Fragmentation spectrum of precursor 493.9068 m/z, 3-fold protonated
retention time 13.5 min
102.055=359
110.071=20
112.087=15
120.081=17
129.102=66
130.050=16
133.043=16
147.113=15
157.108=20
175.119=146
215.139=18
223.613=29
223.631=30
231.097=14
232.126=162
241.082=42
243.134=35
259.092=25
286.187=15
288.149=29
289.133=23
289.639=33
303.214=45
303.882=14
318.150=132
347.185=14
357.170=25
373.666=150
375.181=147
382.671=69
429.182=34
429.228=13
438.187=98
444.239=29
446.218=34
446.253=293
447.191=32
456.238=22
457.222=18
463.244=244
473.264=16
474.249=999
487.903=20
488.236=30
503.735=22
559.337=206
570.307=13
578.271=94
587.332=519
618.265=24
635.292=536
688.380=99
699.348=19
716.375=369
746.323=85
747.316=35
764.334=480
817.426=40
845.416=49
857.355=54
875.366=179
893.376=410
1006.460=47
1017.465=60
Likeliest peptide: RMSVIEEGDC[Carbamidomethyl]KR (0.99)
Modified residues: carbamidomethylation on C10 | Calculated monoisotopic mass: 1478.6970 Da | Precursor error: +1.1 ppm | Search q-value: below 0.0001 | Protein match: Glycogen phosphorylase, brain form (PYGB, P11216) | Residues: 428-439 | Taxon: Homo sapiens | Order not shown by the fragments: R1-M2
Peak labels: 175.119: y1, 303.214: y2, 463.244: y3, 232.126: y3++, 578.271: y4, 289.639: y4++, 635.292: y5, 318.150: y5++, 764.334: y6, 382.671: y6++, 893.376: y7, 447.191: y7++, 1006.460: y8, 503.735: y8++, 288.149: b2, 375.181: b3, 474.249: b4, 587.332: b5, 716.375: b6, 845.416: b7, 1017.465: b9, 157.108: y1-H2O, 286.187: y2-NH3, 446.218: y3-NH3, 223.613: y3-NH3++, 618.265: y5-NH3, 746.323: y6-H2O, 373.666: y6-H2O++, 875.366: y7-H2O, 438.187: y7-H2O++, 357.170: b3-H2O, 456.238: b4-H2O, 457.222: b4-NH3, 570.307: b5-NH3, 699.348: b6-NH3, 347.185: a3, 446.253: a4, 559.337: a5, 688.380: a6, 817.426: a7, 487.903: precursor-H2O+++, 215.139: internal IE-CO, 231.097: internal EE-CO, 241.082: internal EE-H2O, 243.134: internal IE, 259.092: internal EE, 289.133: internal C[Carbamidomethyl]K, 102.055: imm. E, 112.087: imm. R-NH3, 133.043: imm. C(cam), 488.236: precursor-H2O+++ iso1

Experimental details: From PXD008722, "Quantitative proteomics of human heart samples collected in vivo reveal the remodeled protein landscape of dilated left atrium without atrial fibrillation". The sample under study is from Homo sapiens. Sample details: material: right atrium biopsy; clinical group: mitral valve regurgitation; fraction: 5. Proteins were cut into peptides with trypsin. Mass spectrometer: Q Exactive. Fragmentation method: HCD.